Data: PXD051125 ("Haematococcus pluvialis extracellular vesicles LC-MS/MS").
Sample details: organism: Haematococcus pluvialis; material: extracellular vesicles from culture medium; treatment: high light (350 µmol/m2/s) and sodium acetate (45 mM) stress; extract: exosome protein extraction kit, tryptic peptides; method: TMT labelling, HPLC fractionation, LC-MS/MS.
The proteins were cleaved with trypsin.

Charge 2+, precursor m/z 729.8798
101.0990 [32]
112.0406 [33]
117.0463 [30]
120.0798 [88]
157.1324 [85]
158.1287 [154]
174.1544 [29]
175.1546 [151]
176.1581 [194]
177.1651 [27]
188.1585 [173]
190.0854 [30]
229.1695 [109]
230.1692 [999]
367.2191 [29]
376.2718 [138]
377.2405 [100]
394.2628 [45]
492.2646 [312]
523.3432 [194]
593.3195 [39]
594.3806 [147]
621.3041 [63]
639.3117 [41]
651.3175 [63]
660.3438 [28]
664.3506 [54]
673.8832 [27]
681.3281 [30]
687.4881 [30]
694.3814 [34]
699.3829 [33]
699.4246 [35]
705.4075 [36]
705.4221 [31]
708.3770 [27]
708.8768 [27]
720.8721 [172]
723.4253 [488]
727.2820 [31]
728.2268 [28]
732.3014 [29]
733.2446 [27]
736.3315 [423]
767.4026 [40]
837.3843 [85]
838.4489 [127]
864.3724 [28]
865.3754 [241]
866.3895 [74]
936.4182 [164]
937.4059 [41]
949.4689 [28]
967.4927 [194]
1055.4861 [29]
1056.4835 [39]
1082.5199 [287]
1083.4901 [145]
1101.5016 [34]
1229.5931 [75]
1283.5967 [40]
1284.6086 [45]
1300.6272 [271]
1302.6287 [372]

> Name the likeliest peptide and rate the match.
(+229.16)-FDEDEAFK(+229.16) (firm, 99%)

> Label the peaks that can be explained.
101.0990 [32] [unassigned]
112.0406 [33] [unassigned]
117.0463 [30] [unassigned]
120.0798 [88] [F immonium]
157.1324 [85] [unassigned]
158.1287 [154] [unassigned]
174.1544 [29] [unassigned]
175.1546 [151] [unassigned]
176.1581 [194] [unassigned]
177.1651 [27] [unassigned]
188.1585 [173] [unassigned]
190.0854 [30] [unassigned]
229.1695 [109] [unassigned]
230.1692 [999] [tag ion]
367.2191 [29] [unassigned]
376.2718 [138] [y1]
377.2405 [100] [b1]
394.2628 [45] [unassigned]
492.2646 [312] [b2]
523.3432 [194] [y2]
593.3195 [39] [a3]
594.3806 [147] [y3]
621.3041 [63] [b3]
639.3117 [41] [unassigned]
651.3175 [63] [unassigned]
660.3438 [28] [unassigned]
664.3506 [54] [unassigned]
673.8832 [27] [unassigned]
681.3281 [30] [unassigned]
687.4881 [30] [unassigned]
694.3814 [34] [unassigned]
699.3829 [33] [unassigned]
699.4246 [35] [unassigned]
705.4075 [36] [y4-H2O]
705.4221 [31] [unassigned]
708.3770 [27] [unassigned]
708.8768 [27] [unassigned]
720.8721 [172] [precursor-H2O++]
723.4253 [488] [y4]
727.2820 [31] [unassigned]
728.2268 [28] [unassigned]
732.3014 [29] [unassigned]
733.2446 [27] [unassigned]
736.3315 [423] [b4]
767.4026 [40] [unassigned]
837.3843 [85] [a5]
838.4489 [127] [y5]
864.3724 [28] [unassigned]
865.3754 [241] [b5]
866.3895 [74] [unassigned]
936.4182 [164] [b6]
937.4059 [41] [unassigned]
949.4689 [28] [y6-H2O]
967.4927 [194] [y6]
1055.4861 [29] [a7]
1056.4835 [39] [unassigned]
1082.5199 [287] [y7]
1083.4901 [145] [b7]
1101.5016 [34] [unassigned]
1229.5931 [75] [unassigned]
1283.5967 [40] [unassigned]
1284.6086 [45] [unassigned]
1300.6272 [271] [unassigned]
1302.6287 [372] [unassigned]